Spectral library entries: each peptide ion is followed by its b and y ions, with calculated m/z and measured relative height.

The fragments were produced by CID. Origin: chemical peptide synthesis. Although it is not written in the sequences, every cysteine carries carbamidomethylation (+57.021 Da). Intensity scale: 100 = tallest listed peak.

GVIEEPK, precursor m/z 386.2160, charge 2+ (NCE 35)
147.1128=1 [y1]
157.0972=24 [b2]
244.1656=3 [y2]
270.1812=11 [b3]
308.1711=39 [y5^2]
357.7053=1 [y6^2]
373.2082=4 [y3]
399.2238=2 [b4]
502.2508=27 [y4]
528.2664=2 [b5]
615.3348=100 [y5]
625.3192=1 [b6]

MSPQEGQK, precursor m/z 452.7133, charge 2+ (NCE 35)
147.1128=2 [y1]
219.0798=12 [b2]
231.1214=1 [y4^2]
275.1714=2 [y2]
295.1506=1 [y5^2]
316.1326=1 [b3]
332.1928=4 [y3]
343.6770=100 [y6^2]
387.1931=6 [y7^2]
444.1911=26 [b4]
461.2354=3 [y4]
573.2337=3 [b5]
589.2940=2 [y5]
630.2552=10 [b6]
686.3468=43 [y6]
758.3138=1 [b7]
773.3788=12 [y7]

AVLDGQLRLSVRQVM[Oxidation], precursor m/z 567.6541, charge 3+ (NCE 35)
166.0532=2 [y1]
171.1128=2 [b2]
265.1216=1 [y2]
275.1443=1 [y4^2]
284.1969=2 [b3]
368.1945=1 [y6^2]
393.1802=1 [y3]
399.2238=2 [b4]
424.7366=1 [y7^2]
427.2481=3 [b8^2]
456.2453=1 [b5]
483.7902=3 [b9^2]
502.7871=2 [y8^2]
527.3062=3 [b10^2]
549.2814=13 [y4]
559.3292=9 [y9^2]
576.8404=1 [b11^2]
584.3038=1 [b6]
623.3585=1 [y10^2]
648.3497=2 [y5]
651.8692=6 [y11^2]
654.8909=2 [b12^2]
697.3879=1 [b7]
709.3826=24 [y12^2]
718.9202=1 [b13^2]
735.3818=2 [y6]
765.9247=100 [y13^2]
768.4545=18 [b14^2]
815.4589=1 [y14^2]
848.4658=2 [y7]
853.4890=1 [b8]
966.5731=1 [b9]
1004.5670=1 [y8]
1053.6051=1 [b10]
1117.6510=1 [y9]
1152.6736=1 [b11]

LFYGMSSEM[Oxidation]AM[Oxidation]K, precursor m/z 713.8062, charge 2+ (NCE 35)
261.1598=13 [b2]
294.1482=2 [y2]
365.1853=4 [y3]
408.1673=1 [y7^2]
424.2231=7 [b3]
473.6876=2 [y8^2]
481.2445=5 [b4]
502.1983=1 [y9^2]
512.2207=8 [y4]
583.7300=100 [y10^2]
612.2850=15 [b5]
641.2633=12 [y5]
657.2642=10 [y11^2]
699.3171=7 [b6]
728.2953=23 [y6]
786.3491=2 [b7]
815.3274=58 [y7]
915.3917=4 [b8]
946.3679=18 [y8]
1003.3893=46 [y9]
1062.4271=3 [b9]
1133.4642=4 [b10]
1166.4526=39 [y10]
1280.4996=15 [b11]
1313.5211=1 [y11]

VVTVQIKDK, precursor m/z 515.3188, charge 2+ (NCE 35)
147.1128=1 [y1]
199.1441=15 [b2]
252.1630=1 [y4^2]
262.1397=7 [y2]
300.1918=7 [b3]
316.1923=1 [y5^2]
365.7265=1 [y6^2]
384.7525=1 [b7^2]
390.2347=5 [y3]
399.2602=2 [b4]
416.2504=59 [y7^2]
442.2660=5 [b8^2]
465.7846=21 [y8^2]
503.3188=11 [y4]
527.3188=1 [b5]
631.3774=24 [y5]
640.4028=5 [b6]
730.4457=19 [y6]
768.4978=1 [b7]
831.4935=100 [y7]
883.5247=11 [b8]
930.5618=3 [y8]

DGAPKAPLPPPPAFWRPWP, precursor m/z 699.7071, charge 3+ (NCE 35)
235.1239=1 [b5^2]
244.0928=3 [b3]
278.1555=1 [y4^2]
319.1689=1 [b7^2]
341.1456=1 [b4]
371.1952=1 [y5^2]
375.7109=1 [b8^2]
399.2027=1 [y3]
424.2372=13 [b9^2]
444.7294=1 [y6^2]
469.2405=1 [b5]
472.7636=14 [b10^2]
480.2480=1 [y7^2]
521.2900=8 [b11^2]
528.7744=1 [y8^2]
540.2776=2 [b6]
555.3038=2 [y4]
577.3007=14 [y9^2]
605.3350=5 [b13^2]
625.8271=17 [y10^2]
637.3304=2 [b7]
674.3535=100 [y11^2]
678.8691=9 [b14^2]
730.8955=1 [y12^2]
741.3831=4 [y5]
750.4145=93 [b8]
771.9088=2 [b15^2]
779.4219=3 [y13^2]
814.9404=1 [y14^2]
847.4672=11 [b9]
849.9594=5 [b16^2]
878.9879=1 [y15^2]
888.4515=4 [y6]
898.4858=1 [b17^2]
927.5143=27 [y16^2]
944.5200=5 [b10]
959.4886=2 [y7]
991.5254=19 [b18^2]
991.5436=19 [y18^2]
1041.5728=1 [b11]
1056.5414=12 [y8]
1138.6255=1 [b12]
1153.5941=12 [y9]
1209.6626=1 [b13]
1250.6470=6 [y10]
1347.6997=1 [y11]
1356.7311=1 [b14]

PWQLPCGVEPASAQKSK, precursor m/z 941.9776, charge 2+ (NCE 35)
284.1393=6 [b2]
362.2398=1 [y3]
412.1979=29 [b3]
473.2536=1 [y9^2]
490.2984=1 [y4]
525.2820=17 [b4]
551.2986=1 [y11^2]
561.3355=3 [y5]
622.3348=2 [b5]
648.3675=5 [y6]
679.8403=4 [y13^2]
719.4046=2 [y7]
782.3654=4 [b6]
816.4574=28 [y8]
825.4089=1 [b15^2]
868.9249=5 [b16^2]
893.4512=8 [y16^2]
945.5000=1 [y9]
1044.5684=3 [y10]
1067.4979=18 [b9]
1101.5898=7 [y11]
1164.5507=1 [b10]
1235.5878=4 [b11]
1261.6205=4 [y12]
1322.6198=2 [b12]
1358.6732=100 [y13]
1393.6569=3 [b13]
1471.7573=12 [y14]
1521.7155=3 [b14]
1599.8159=1 [y15]
1649.8104=1 [b15]
1736.8424=2 [b16]
1785.8953=1 [y16]

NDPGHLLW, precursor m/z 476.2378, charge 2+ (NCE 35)
205.0972=38 [y1]
230.0771=37 [b2]
313.1765=1 [y5^2]
317.6508=1 [b6^2]
318.1812=5 [y2]
327.1299=1 [b3]
361.7029=31 [y6^2]
374.1928=5 [b7^2]
384.1514=1 [b4]
419.2163=6 [y7^2]
431.2653=2 [y3]
521.2103=2 [b5]
568.3242=1 [y4]
625.3456=2 [y5]
634.2944=5 [b6]
722.3984=100 [y6]
747.3784=72 [b7]
837.4254=1 [y7]

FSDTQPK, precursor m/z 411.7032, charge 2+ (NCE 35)
147.1128=3 [y1]
235.1077=41 [b2]
237.1396=3 [y4^2]
244.1656=15 [y2]
294.6530=3 [y5^2]
338.1690=2 [y6^2]
350.1347=10 [b3]
372.2242=6 [y3]
451.1823=8 [b4]
473.2718=18 [y4]
579.2409=12 [b5]
588.2988=100 [y5]
675.3308=50 [y6]
676.2937=12 [b6]

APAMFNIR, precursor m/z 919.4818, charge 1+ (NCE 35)
288.2030=9 [y2]
371.1747=23 [b4]
402.2459=14 [y3]
518.2432=36 [b5]
549.3143=29 [y4]
632.2861=57 [b6]
680.3549=38 [y5]
745.3702=100 [b7]
751.3920=83 [y6]
848.4447=14 [y7]

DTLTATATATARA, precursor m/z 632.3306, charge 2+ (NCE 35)
217.0819=1 [b2]
246.1561=4 [y2]
317.1932=5 [y3]
330.1660=2 [b3]
331.1850=1 [y7^2]
417.2274=1 [y9^2]
418.2408=16 [y4]
431.2137=5 [b4]
467.7513=1 [y10^2]
489.2780=12 [y5]
502.2508=6 [b5]
524.2933=3 [y11^2]
574.8171=10 [y12^2]
587.8068=100 [b12^2]
590.3256=16 [y6]
603.2985=18 [b6]
661.3628=10 [y7]
674.3356=7 [b7]
762.4105=18 [y8]
775.3832=7 [b8]
833.4476=10 [y9]
846.4203=9 [b9]
934.4952=8 [y10]
947.4680=5 [b10]
1018.5051=2 [b11]
1047.5793=2 [y11]
1174.6062=1 [b12]

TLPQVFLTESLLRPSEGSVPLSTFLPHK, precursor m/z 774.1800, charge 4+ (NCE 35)
248.1464=1 [y6^3]
284.1717=1 [y2]
312.1918=1 [b3]
314.8517=1 [y8^3]
381.2245=10 [y3]
415.2320=2 [y7^2]
440.2504=2 [b4]
471.7740=2 [y8^2]
494.3085=5 [y4]
500.2682=1 [y14^3]
520.3004=92 [y9^2]
532.6191=3 [y15^3]
539.3188=9 [b5]
569.8346=4 [y10^2]
584.6528=31 [y16^3]
613.3506=7 [y11^2]
622.3475=9 [y17^3]
641.3770=8 [y5]
686.3872=7 [b6]
689.0529=16 [y19^3]
706.3826=3 [y13^2]
732.0671=26 [y20^3]
742.4246=10 [y6]
749.8986=59 [y14^2]
749.9351=59 [b13^2]
765.7496=19 [y21^3]
798.4250=100 [y15^2]
798.4614=100 [b14^2]
799.4713=38 [b7]
803.4443=23 [y22^3]
829.4567=14 [y7]
841.9774=1 [b15^2]
876.4756=7 [y16^2]
885.4899=44 [y24^3]
900.5189=6 [b8]
906.4987=7 [b16^2]
933.0176=8 [y17^2]
942.5407=6 [y8]
978.5255=1 [b18^2]
989.5596=3 [y18^2]
1028.0597=6 [b19^2]
1029.5615=2 [b9]
1033.0757=4 [y19^2]
1039.5935=48 [y9]
1076.5861=1 [b20^2]
1097.5969=3 [y20^2]
1116.5935=2 [b10]
1133.1281=1 [b21^2]
1138.6619=2 [y10]
1148.1208=3 [y21^2]
1176.6442=5 [b22^2]
1204.6628=2 [y22^2]
1225.6940=1 [y11]
1229.6776=1 [b11]
1282.7155=1 [y12]
1300.7021=1 [b24^2]
1327.7312=3 [y24^2]
1342.7617=3 [b12]
1391.7605=1 [y25^2]
1405.7705=1 [b26^2]
1411.7579=1 [y13]
1498.7900=4 [y14]
1498.8628=4 [b13]
1595.8428=2 [y15]
1595.9155=2 [b14]

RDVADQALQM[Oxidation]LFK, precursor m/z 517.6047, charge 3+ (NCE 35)
147.1128=2 [y1]
186.1055=1 [b3^2]
204.1363=1 [y3^2]
221.6241=1 [b4^2]
272.1353=1 [b2]
279.1375=2 [b5^2]
294.1812=31 [y2]
341.6833=7 [y5^2]
343.1668=15 [b6^2]
371.2037=6 [b3]
378.6854=48 [b7^2]
398.2253=27 [y6^2]
407.2653=8 [y3]
433.7439=15 [y7^2]
435.2274=43 [b8^2]
442.2408=7 [b4]
499.2567=36 [b9^2]
554.3007=16 [y4]
555.2866=7 [y9^2]
557.2678=9 [b5]
572.7744=20 [b10^2]
629.3165=65 [b11^2]
640.3394=1 [y11^2]
682.3593=71 [y5]
685.3264=24 [b6]
697.8528=1 [y12^2]
702.8506=100 [b12^2]
756.3635=42 [b7]
795.4433=36 [y6]
866.4804=12 [y7]
869.4476=5 [b8]
994.5390=1 [y8]
997.5061=1 [b9]
1109.5659=1 [y9]
1144.5415=1 [b10]
1180.6030=1 [y10]
1257.6256=1 [b11]